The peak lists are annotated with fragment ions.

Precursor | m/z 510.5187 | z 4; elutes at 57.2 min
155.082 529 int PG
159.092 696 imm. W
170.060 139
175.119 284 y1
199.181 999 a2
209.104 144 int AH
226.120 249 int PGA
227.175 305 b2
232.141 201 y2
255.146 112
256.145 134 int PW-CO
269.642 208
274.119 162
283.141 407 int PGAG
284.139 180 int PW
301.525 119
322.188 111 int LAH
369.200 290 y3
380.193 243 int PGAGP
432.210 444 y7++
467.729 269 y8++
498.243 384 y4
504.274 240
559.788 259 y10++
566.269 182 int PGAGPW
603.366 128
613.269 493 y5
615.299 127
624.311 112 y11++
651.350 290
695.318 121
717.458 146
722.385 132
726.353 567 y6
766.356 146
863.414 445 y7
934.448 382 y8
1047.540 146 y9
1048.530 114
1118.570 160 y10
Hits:
1. ILPGAGPWEALAHLDEHGR - 0.99
PTMs: none
Elemental formula: C92H139N27O26
Bonds covered: 12 of 18
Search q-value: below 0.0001
Observed mass: 2038.046 Da
Stretches of unproven order: P3-W8

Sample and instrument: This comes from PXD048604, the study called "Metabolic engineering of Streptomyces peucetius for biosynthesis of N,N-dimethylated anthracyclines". Species of origin: Streptomyces peucetius subsp. caesius. The enzyme used for digestion was trypsin. Mass spectrometer Q Exactive HF, fragmentation HCD.